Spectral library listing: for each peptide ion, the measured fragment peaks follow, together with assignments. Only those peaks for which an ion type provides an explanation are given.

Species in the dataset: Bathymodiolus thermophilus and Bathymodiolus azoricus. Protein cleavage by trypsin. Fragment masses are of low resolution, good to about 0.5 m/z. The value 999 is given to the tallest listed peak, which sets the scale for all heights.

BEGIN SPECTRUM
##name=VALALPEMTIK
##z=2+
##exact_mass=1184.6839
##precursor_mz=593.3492
# m/e Intensity ion
1039.77 37 b_10
1016.68 30 y_9 iso1
1015.72 80 y_9
998.63 44 y_9-NH3
903.65 65 y_8 iso1
902.64 151 y_8
832.56 96 y_7 iso1
831.51 242 y_7
719.46 322 y_6 iso1
718.45 999 y_6
508.42 212 y_9²⁺
469.57 107 b_5 iso1
468.42 442 b_5
440.35 104 a_5
361.41 40 y_3
355.32 150 b_4
327.42 49 a_4
284.33 94 b_3
256.32 27 a_3
END SPECTRUM
Assignment confidence: 99%

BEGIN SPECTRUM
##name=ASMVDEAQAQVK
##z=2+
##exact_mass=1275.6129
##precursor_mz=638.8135
# m/e Intensity ion
1131.52 141 b_11 iso1
1130.51 246 b_11
1031.41 150 b_10
988.54 153 y_9 iso1
987.59 299 y_9
903.50 128 b_9
889.47 408 y_8 iso1
888.46 999 y_8
832.38 204 b_8
814.35 88 b_8-H2O
774.52 88 y_7 iso1
773.44 216 y_7
704.32 155 b_7
686.37 75 b_7-H2O
644.38 101 y_6
630.04 482 prec-H2O²⁺
627.29 82 y_6-NH3
615.28 155 b_6-H2O
603.44 92 y_11²⁺
574.41 77 y_5 iso1
573.38 285 y_5
559.97 396 y_10²⁺
504.25 99 b_5
494.44 52 y_9²⁺
486.34 52 b_5-H2O
446.39 80 y_4 iso1
445.32 387 y_4
389.26 177 b_4
374.34 124 y_3
361.30 145 a_4
290.25 79 b_3
272.14 178 b_3-H2O
246.24 67 y_2
END SPECTRUM
Assignment confidence: 99%

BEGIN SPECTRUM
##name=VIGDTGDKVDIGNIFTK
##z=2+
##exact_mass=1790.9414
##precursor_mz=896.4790
# m/e Intensity ion
1397.74 261 b_14
1306.79 264 y_12
1285.77 195 b_13 iso1
1284.71 242 b_13
1135.69 195 y_10 iso1
1134.79 393 y_10
1113.72 267 b_11
1006.61 519 y_9
1001.50 411 b_10 iso1
1000.56 920 b_10
907.55 317 y_8
887.23 930 prec-H2O²⁺
847.18 361 y_16²⁺
793.56 399 y_7 iso1
792.50 814 y_7
790.62 999 y_15²⁺
761.91 324 y_14²⁺
704.40 679 y_13²⁺
679.46 242 y_6
395.33 324 y_3
END SPECTRUM
Assignment confidence: 99%